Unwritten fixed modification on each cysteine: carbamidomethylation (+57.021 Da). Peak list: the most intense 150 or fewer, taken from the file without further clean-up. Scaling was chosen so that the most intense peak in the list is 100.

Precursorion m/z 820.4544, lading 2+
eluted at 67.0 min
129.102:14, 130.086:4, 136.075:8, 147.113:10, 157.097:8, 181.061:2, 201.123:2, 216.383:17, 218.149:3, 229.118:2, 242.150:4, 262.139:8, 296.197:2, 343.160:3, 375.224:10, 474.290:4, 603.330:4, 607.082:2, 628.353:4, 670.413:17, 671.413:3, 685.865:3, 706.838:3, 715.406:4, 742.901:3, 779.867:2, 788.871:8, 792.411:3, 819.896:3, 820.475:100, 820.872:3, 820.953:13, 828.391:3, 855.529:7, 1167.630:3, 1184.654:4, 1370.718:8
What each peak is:
mz,ion
147.113,y1
262.139,y2
375.224,y3
474.290,y4
670.413,y6
855.529,y8
1184.654,y11
628.353,y12^2
1370.718,y13
685.865,y13^2
157.097,b2
130.086,y1-17
1167.630,y11-17
129.102,a2
201.123,internal ID-28
229.118,internal ID
296.197,internal PVV
671.413,y6 M+1
Sequence: GVIDASNQGKPVVLDK
Confidence: 0.99
Elemental formula: C71H122N20O24 | Monoisotopic mass: 1638.8941 Da | Error: +0.1 ppm | Cleavages seen: 10 of 15 | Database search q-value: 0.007 | Measured neutral mass: 1638.894 Da | Order not fixed by the main ion series: G1-V2, S6-Q8, G9-K10, P11-V12

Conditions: Conditions of this sample: organism: microbial mat metagenome (Epsilon- and Gammaproteobacteria); material: filamentous microbial biofilm; setting: shallow-water marine gas vent, about 3 m depth; extract: total protein, Laemmli buffer and urea, in-gel trypsin digest; method: label-free nanoLC-MS/MS, C18, Q Exactive HF, data-dependent acquisition. Proteins were cut into peptides with trypsin.